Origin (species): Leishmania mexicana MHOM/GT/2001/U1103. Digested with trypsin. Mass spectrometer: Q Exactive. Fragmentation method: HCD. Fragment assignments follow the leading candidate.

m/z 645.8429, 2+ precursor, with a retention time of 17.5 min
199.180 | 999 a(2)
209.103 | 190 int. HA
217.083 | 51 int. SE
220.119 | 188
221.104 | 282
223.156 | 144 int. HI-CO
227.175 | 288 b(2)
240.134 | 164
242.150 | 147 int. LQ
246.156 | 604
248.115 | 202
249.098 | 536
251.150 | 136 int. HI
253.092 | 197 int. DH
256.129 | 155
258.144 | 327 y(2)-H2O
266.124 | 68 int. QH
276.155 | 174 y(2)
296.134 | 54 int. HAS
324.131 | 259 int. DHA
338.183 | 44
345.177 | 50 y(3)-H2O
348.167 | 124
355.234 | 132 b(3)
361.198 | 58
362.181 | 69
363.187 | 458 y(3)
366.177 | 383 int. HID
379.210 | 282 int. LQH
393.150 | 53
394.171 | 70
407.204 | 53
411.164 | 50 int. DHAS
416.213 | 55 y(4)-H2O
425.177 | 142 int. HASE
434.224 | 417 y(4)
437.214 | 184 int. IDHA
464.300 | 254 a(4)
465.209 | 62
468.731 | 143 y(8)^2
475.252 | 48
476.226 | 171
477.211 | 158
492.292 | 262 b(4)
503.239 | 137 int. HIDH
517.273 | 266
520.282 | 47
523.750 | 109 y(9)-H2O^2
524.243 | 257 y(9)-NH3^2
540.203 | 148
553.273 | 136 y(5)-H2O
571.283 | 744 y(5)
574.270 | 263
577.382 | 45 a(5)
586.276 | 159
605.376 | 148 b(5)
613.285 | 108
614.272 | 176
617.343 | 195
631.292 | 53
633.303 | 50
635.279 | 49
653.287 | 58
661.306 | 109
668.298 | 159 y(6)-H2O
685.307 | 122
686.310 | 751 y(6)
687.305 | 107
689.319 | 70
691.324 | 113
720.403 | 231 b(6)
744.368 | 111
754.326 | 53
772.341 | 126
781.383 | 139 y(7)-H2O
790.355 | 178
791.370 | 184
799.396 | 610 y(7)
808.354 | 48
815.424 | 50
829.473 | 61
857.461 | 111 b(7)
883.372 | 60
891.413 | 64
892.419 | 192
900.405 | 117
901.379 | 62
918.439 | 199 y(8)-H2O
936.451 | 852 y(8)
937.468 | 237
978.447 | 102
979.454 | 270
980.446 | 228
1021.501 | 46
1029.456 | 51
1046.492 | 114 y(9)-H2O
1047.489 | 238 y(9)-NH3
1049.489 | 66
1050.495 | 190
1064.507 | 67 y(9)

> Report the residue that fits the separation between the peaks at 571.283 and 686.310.
A gap of 115.027 fits aspartate (D), residue mass 115.027.

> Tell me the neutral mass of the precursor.
Using (m/z − 1.00728) × 2, the mass is 1289.671 Da.

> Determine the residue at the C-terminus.
K = lysine.

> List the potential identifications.
LLQHIDHASEK
ID confidence: almost certain

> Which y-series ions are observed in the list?
y2, y3, y4, y5, y6, y7, y8 and y9.

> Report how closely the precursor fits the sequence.
theoretical_mz=645.8437; error=-1.2 ppm.